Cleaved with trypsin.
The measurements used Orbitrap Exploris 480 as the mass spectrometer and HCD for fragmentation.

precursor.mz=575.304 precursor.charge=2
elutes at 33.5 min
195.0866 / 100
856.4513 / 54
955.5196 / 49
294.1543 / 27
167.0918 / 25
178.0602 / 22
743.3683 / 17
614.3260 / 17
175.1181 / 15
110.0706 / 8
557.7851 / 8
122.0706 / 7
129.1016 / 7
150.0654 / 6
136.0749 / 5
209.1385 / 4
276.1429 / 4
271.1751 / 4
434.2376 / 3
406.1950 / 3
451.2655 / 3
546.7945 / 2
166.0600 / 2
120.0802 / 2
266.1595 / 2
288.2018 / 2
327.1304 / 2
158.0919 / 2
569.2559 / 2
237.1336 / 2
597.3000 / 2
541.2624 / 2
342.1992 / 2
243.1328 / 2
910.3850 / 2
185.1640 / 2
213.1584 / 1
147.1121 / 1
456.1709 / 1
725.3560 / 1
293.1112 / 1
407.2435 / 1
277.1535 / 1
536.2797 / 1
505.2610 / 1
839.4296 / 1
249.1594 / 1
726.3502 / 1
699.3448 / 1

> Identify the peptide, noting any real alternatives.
{"GHVLEYYIR": "very high, 99%"}

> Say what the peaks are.
195.0866 b(2)+ | 856.4513 y(6)+ | 955.5196 y(7)+ | 294.1543 b(3)+ | 167.0918 a(2)+ | 743.3683 y(5)+ | 614.3260 y(4)+ | 175.1181 y(1)+ | 110.0706 immonium H | 136.0749 immonium Y | 209.1385 int. HV-CO | 276.1429 b(3)-H2O+ | 271.1751 y(2)-NH3+ | 434.2376 y(3)-NH3+ | 406.1950 int. LEY | 451.2655 y(3)+ | 546.7945 y(8)++ | 266.1595 a(3)+ | 288.2018 y(2)+ | 327.1304 int. YY | 158.0919 y(1)-NH3+ | 569.2559 int. LEYY | 237.1336 int. HV | 597.3000 y(4)-NH3+ | 342.1992 int. VLE | 243.1328 int. LE | 185.1640 int. VL-CO | 213.1584 int. VL | 456.1709 int. EYY | 725.3560 y(5)-H2O+ | 293.1112 int. EY | 277.1535 int. YI | 536.2797 b(5)+ | 505.2610 int. VLEY | 839.4296 y(6)-NH3+ | 249.1594 int. YI-CO | 699.3448 b(6)+